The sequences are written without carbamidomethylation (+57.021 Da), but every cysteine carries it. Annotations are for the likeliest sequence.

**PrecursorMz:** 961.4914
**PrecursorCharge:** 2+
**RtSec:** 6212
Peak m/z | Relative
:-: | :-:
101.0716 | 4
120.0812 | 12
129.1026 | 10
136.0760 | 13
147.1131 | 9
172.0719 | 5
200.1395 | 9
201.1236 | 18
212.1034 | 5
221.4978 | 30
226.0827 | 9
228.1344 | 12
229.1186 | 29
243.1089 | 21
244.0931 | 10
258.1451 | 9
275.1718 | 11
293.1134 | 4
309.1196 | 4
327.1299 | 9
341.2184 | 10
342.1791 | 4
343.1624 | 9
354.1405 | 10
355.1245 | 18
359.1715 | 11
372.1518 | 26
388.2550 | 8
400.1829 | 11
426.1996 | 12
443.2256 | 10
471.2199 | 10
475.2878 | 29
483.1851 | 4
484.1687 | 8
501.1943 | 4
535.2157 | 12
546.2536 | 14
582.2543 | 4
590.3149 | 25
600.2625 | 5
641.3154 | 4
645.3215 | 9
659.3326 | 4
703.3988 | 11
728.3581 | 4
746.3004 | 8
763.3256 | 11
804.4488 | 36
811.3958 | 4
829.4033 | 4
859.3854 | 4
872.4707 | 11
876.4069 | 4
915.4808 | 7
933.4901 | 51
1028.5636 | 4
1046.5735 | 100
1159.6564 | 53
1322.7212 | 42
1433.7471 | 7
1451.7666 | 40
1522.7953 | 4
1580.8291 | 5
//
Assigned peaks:
y(1) +K	147.1131
y(2) +Q	275.1718
y(3) +L	388.2550
y(4) +S	475.2878
y(5) +D	590.3149
y(6) +I	703.3988
y(7) +T	804.4488
y(8) +E	933.4901
y(9) +L	1046.5735
y(10) +I	1159.6564
y(11) +Y	1322.7212
y(12) +E	1451.7666
y(13) +A	1522.7953
b(2) +VE	229.1186
b(3) +N	343.1624
b(4) +G	400.1829
b(5) +A	471.2199
b(6) +E	600.2625
b(7) +Y	763.3256
b(8) +I	876.4069
y(1)-H2O	129.1026
y(2)-NH3	258.1451
y(8)-H2O	915.4808
y(9)-H2O	1028.5636
y(12)-H2O	1433.7471
b(6)-H2O	582.2543
b(7)-NH3	746.3004
b(8)-NH3	859.3854
a(2)	201.1236
a(5)	443.2256
int. NG	172.0719
int. EN-H2O	226.0827
int. NGA	243.1089
int. EN	244.0931
int. EY	293.1134
int. ENGA	372.1518
Imm-Q	101.0716
Imm-Y	136.0760
Plausible peptides:
  VENGAEYILETIDSLQK (99%)
Elemental formula: C84H136N20O31; Error: +0.1 ppm; Explained intensity: 74%; Bond coverage: 15 of 16; Protein's organism: Homo sapiens; Neutral mass: 1920.968 Da

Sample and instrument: The biological material was derived from Homo sapiens. Sample details: material: kidney tissue; method: LC-MS/MS, Q Exactive HF. Proteolytic enzyme: trypsin. How were the ions fragmented? By HCD.